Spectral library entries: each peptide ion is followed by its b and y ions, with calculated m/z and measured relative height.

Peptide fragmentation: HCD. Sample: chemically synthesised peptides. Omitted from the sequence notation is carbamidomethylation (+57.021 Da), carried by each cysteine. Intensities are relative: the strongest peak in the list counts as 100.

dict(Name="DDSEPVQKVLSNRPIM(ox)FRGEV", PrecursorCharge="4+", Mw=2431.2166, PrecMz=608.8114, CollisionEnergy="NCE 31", peakList=[(231.0612, 35, "b(2)"), (318.0932, 12, "b(3)"), (374.2026, 7, "y(9)^3+"), (447.1358, 5, "b(4)"), (450.2089, 2, "b(8)^2+"), (554.6434, 5, "y(14)^3+"), (560.8002, 33, "y(9)^2+"), (597.3296, 6, "y(15)^3+"), (599.8011, 3, "b(11)^2+"), (617.8217, 12, "y(10)^2+"), (630.3524, 9, "y(16)^3+"), (643.2570, 1, "b(6)"), (661.3377, 44, "y(11)^2+"), (662.7033, 100, "y(17)^3+"), (705.7175, 4, "y(18)^3+"), (717.8798, 31, "y(12)^2+"), (734.7281, 25, "y(19)^3+"), (767.4139, 21, "y(13)^2+"), (771.3156, 3, "b(7)"), (831.4614, 13, "y(14)^2+"), (895.4907, 9, "y(15)^2+"), (899.4105, 2, "b(8)"), (945.0249, 2, "y(16)^2+"), (993.5513, 2, "y(17)^2+"), (998.4789, 4, "b(9)")])

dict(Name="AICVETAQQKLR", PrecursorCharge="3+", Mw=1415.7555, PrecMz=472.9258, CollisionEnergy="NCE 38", peakList=[(175.1190, 30, "y(1)"), (185.1284, 20, "b(2)"), (288.2030, 19, "y(2)"), (336.7112, 3, "y(5)^2+"), (345.1591, 6, "b(3)"), (372.2298, 13, "y(6)^2+"), (416.2980, 22, "y(3)"), (422.7536, 19, "y(7)^2+"), (487.2749, 13, "y(8)^2+"), (536.8091, 9, "y(9)^2+"), (544.3566, 33, "y(4)"), (565.2872, 2, "b(10)^2+"), (616.8244, 4, "y(10)^2+"), (672.4152, 38, "y(5)"), (743.4523, 50, "y(6)"), (844.4999, 71, "y(7)"), (973.5425, 100, "y(8)"), (1072.6110, 9, "y(9)")])

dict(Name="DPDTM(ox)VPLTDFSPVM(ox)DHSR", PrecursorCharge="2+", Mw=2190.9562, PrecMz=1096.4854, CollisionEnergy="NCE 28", peakList=[(175.1190, 4, "y(1)"), (399.2099, 15, "y(3)"), (429.1616, 11, "b(4)"), (514.2368, 4, "y(4)"), (576.1970, 41, "b(5)"), (675.2654, 100, "b(6)"), (759.3563, 22, "y(13)^2+"), (857.3934, 26, "y(7)"), (882.4082, 7, "y(15)^2+"), (885.4022, 4, "b(8)"), (932.9320, 26, "y(16)^2+"), (944.4254, 11, "y(8)"), (986.4500, 7, "b(9)"), (990.4455, 7, "y(17)^2+"), (1038.9719, 81, "y(18)^2+"), (1091.4939, 22, "y(9)"), (1206.5208, 15, "y(10)"), (1307.5685, 15, "y(11)"), (1517.7053, 89, "y(13)")])

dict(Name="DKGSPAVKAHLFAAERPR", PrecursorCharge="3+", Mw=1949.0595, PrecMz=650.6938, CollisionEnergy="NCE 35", peakList=[(175.1190, 34, "y(1)"), (214.6400, 5, "y(3)^2+"), (244.1292, 14, "b(2)"), (272.1717, 12, "y(2)"), (301.1506, 20, "b(3)"), (388.1827, 14, "b(4)"), (428.2728, 7, "y(3)"), (480.2747, 4, "y(8)^2+"), (548.8041, 10, "y(9)^2+"), (556.2725, 2, "b(6)"), (557.3154, 2, "y(4)"), (584.3227, 16, "y(10)^2+"), (648.3702, 22, "y(11)^2+"), (697.9044, 16, "y(12)^2+"), (699.3896, 6, "y(6)"), (733.4230, 16, "y(13)^2+"), (781.9493, 100, "y(14)^2+"), (825.4653, 20, "y(15)^2+"), (846.4581, 15, "y(7)"), (853.9761, 72, "y(16)^2+"), (854.4730, 65, "b(9)"), (888.4812, 5, "b(17)^2+"), (959.5421, 6, "y(8)"), (1096.6011, 6, "y(9)"), (1167.6382, 4, "y(10)")])

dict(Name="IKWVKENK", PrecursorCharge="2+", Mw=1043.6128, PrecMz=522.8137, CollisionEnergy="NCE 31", peakList=[(147.1128, 32, "y(1)"), (242.1863, 24, "b(2)"), (261.1557, 14, "y(2)"), (390.1983, 8, "y(3)"), (402.2242, 11, "y(6)^2+"), (428.2656, 9, "b(3)"), (466.2716, 45, "y(7)^2+"), (518.2933, 21, "y(4)"), (527.3340, 3, "b(4)"), (617.3617, 25, "y(5)"), (803.4410, 100, "y(6)"), (898.5145, 3, "b(7)"), (931.5359, 5, "y(7)")])

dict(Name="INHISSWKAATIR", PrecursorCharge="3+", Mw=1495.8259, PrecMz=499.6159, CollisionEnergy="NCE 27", peakList=[(175.1190, 13, "y(1)"), (228.1343, 13, "b(2)"), (288.2030, 2, "y(2)"), (330.2136, 13, "y(6)^2+"), (365.1932, 22, "b(3)"), (389.2507, 11, "y(3)"), (423.2532, 4, "y(7)^2+"), (460.2878, 37, "y(4)"), (466.7693, 7, "y(8)^2+"), (478.2773, 11, "b(4)"), (483.7614, 4, "b(8)^2+"), (510.2853, 35, "y(9)^2+"), (519.2800, 7, "b(9)^2+"), (531.3250, 100, "y(5)"), (565.3093, 6, "b(5)"), (566.8273, 50, "y(10)^2+"), (605.3224, 2, "b(11)^2+"), (635.3568, 80, "y(11)^2+"), (652.3413, 7, "b(6)"), (659.4199, 17, "y(6)"), (692.3782, 39, "y(12)^2+"), (838.4206, 9, "b(7)"), (1019.5632, 13, "y(9)"), (1132.6473, 4, "y(10)")])

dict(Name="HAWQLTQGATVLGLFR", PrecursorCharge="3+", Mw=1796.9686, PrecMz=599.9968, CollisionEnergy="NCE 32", peakList=[(175.1190, 21, "y(1)"), (209.1033, 18, "b(2)"), (262.1242, 9, "b(4)^2+"), (303.1921, 3, "y(5)^2+"), (318.6663, 4, "b(5)^2+"), (322.1874, 9, "y(2)"), (369.1901, 17, "b(6)^2+"), (395.1826, 9, "b(3)"), (433.2194, 4, "b(7)^2+"), (435.2714, 9, "y(3)"), (461.7301, 33, "b(8)^2+"), (492.2929, 96, "y(4)"), (497.2487, 6, "b(9)^2+"), (523.2412, 44, "b(4)"), (547.7725, 8, "b(10)^2+"), (605.3770, 100, "y(5)"), (636.3253, 40, "b(5)"), (704.4454, 29, "y(6)"), (737.3729, 13, "b(6)"), (805.4930, 43, "y(7)"), (865.4315, 10, "b(7)"), (876.5302, 10, "y(8)"), (922.4530, 11, "b(8)"), (933.5516, 38, "y(9)"), (993.4901, 8, "b(9)"), (1061.6102, 13, "y(10)"), (1094.5377, 6, "b(10)"), (1162.6578, 2, "y(11)"), (1193.6062, 2, "b(11)")])

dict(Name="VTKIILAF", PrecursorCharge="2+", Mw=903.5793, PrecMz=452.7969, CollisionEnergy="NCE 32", peakList=[(166.0863, 100, "y(1)"), (237.1234, 18, "y(2)"), (329.2183, 5, "b(3)"), (442.3024, 9, "b(4)"), (555.3865, 20, "b(5)"), (668.4705, 5, "b(6)"), (704.4705, 8, "y(6)"), (739.5076, 6, "b(7)")])

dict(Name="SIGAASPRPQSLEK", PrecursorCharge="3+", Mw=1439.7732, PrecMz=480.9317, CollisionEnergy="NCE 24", peakList=[(201.1234, 7, "b(2)"), (258.1448, 1, "b(3)"), (521.2880, 2, "y(9)^2+"), (556.8066, 5, "y(10)^2+"), (592.3251, 3, "y(11)^2+"), (620.8359, 100, "y(12)^2+")])